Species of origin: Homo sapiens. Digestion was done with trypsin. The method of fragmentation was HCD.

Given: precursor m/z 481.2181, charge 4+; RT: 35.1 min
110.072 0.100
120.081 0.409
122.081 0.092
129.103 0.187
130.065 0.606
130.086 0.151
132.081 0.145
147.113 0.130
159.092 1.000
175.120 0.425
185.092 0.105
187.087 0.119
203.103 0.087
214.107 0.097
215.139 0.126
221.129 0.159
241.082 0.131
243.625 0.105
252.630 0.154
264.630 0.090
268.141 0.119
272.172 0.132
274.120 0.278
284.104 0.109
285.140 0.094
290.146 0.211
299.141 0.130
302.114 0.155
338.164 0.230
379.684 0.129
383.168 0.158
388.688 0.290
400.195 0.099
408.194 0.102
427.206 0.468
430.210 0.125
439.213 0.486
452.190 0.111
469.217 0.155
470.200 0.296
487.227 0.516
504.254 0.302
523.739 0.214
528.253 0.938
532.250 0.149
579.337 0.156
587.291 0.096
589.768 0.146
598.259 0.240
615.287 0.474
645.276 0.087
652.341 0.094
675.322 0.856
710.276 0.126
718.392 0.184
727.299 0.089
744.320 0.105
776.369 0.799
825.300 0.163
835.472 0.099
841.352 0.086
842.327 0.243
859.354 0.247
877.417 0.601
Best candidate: QRDSQEDWTTFTHDR
Conf.: 0.99
Modified residues: none | Elemental formula: C80H116N26O30 | Theoretical neutral mass: 1920.8351 Da | Mass error: +4.3 ppm | Explained intensity: 75% | Bonds covered: 12 of 14 | From protein: Phosphatidylinositol 3,4,5-trisphosphate 5-phosphatase 2 (INPPL1, O15357) | Position in protein: 349-363 | Taxon: Homo sapiens
Peak identities:
110.072 0.100 imm H
120.081 0.409 imm F
122.081 0.092 unassigned
129.103 0.187 unassigned
130.065 0.606 unassigned
130.086 0.151 unassigned
132.081 0.145 unassigned
147.113 0.130 unassigned
159.092 1.000 imm W
175.120 0.425 y1
185.092 0.105 internal TT-H2O
187.087 0.119 unassigned
203.103 0.087 internal TT
214.107 0.097 y3^2
215.139 0.126 unassigned
221.129 0.159 unassigned
241.082 0.131 unassigned
243.625 0.105 unassigned
252.630 0.154 unassigned
264.630 0.090 y4^2
268.141 0.119 b2-NH3
272.172 0.132 unassigned
274.120 0.278 internal DW-CO
284.104 0.109 unassigned
285.140 0.094 unassigned
290.146 0.211 y2
299.141 0.130 b5-H2O^2
302.114 0.155 internal DW
338.164 0.230 y5^2
379.684 0.129 y6-H2O^2
383.168 0.158 b3-NH3
388.688 0.290 y6^2
400.195 0.099 b3
408.194 0.102 unassigned
427.206 0.468 y3
430.210 0.125 y7-H2O^2
439.213 0.486 y7^2
452.190 0.111 unassigned
469.217 0.155 b4-H2O
470.200 0.296 b4-NH3
487.227 0.516 b4
504.254 0.302 unassigned
523.739 0.214 y8-NH3^2
528.253 0.938 y4
532.250 0.149 y8^2
579.337 0.156 unassigned
587.291 0.096 a5
589.768 0.146 y9^2
598.259 0.240 b5-NH3
615.287 0.474 b5
645.276 0.087 y10-H2O^2
652.341 0.094 unassigned
675.322 0.856 y5
710.276 0.126 unassigned
718.392 0.184 unassigned
727.299 0.089 b6-NH3
744.320 0.105 unassigned
776.369 0.799 y6
825.300 0.163 unassigned
835.472 0.099 unassigned
841.352 0.086 b7-H2O
842.327 0.243 b7-NH3
859.354 0.247 b7
877.417 0.601 y7